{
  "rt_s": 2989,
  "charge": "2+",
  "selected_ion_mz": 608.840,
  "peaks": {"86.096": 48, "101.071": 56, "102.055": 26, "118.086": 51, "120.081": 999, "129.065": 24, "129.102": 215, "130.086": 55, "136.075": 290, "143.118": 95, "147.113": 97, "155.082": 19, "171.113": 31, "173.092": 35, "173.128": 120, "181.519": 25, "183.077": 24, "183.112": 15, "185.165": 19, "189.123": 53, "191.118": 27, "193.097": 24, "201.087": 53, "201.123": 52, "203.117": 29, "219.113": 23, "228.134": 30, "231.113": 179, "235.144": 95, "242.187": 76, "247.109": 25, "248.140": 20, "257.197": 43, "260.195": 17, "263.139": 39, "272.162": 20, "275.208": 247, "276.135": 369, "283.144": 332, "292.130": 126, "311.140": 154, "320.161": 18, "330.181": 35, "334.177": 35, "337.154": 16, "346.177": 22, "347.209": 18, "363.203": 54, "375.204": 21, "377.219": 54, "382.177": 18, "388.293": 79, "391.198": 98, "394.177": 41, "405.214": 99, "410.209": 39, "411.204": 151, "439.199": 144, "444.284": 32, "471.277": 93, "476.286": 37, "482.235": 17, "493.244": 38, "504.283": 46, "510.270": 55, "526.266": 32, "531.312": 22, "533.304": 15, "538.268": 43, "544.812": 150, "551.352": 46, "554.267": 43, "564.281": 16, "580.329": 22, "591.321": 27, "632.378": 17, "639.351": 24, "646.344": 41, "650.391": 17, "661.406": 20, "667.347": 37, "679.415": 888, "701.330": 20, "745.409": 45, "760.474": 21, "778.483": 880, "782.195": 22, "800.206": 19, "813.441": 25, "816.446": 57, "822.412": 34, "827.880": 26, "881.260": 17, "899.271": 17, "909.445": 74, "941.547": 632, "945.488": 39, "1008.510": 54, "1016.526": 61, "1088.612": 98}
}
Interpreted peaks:
- imm. L/I, 86.096
- a2+, 101.071
- imm. F, 120.081
- b2+, 129.065
- y1-H2O+, 129.102
- y1-NH3+, 130.086
- imm. Y, 136.075
- internal-VA-CO, 143.118
- y1+, 147.113
- internal-VA, 171.113
- internal-AF-CO, 191.118
- internal-AF, 219.113
- internal-VAG, 228.134
- internal-YV-CO, 235.144
- internal-IK, 242.187
- a3+, 248.140
- y2-H2O+, 257.197
- internal-YV, 263.139
- y2+, 275.208
- b3+, 276.135
- internal-FY-CO, 283.144
- internal-AGY, 292.130
- internal-FY, 311.140
- internal-YVA, 334.177
- internal-AFY, 382.177
- y3+, 388.293
- internal-YVAG, 391.198
- internal-AGYI, 405.214
- internal-FYV, 410.209
- a4+, 411.204
- b4+, 439.199
- y8++, 471.277
- a5+, 510.270
- b5+, 538.268
- y9++, 544.812
- y4+, 551.352
- y10++, 580.329
- y6+, 679.415
- y7+, 778.483
- y8+, 941.547
- y9+, 1088.612
Top hit: GAFYVAGYIKK (confidence 0.99)
PTMs: none; Molecular formula: C60H89N13O14; Neutral mass: 1215.665 Da; Order not fixed by the main ion series: A6-G7

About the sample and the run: Organism of origin: Lathyrus oleraceus. The sample was digested using trypsin. MS instrument: Orbitrap Eclipse.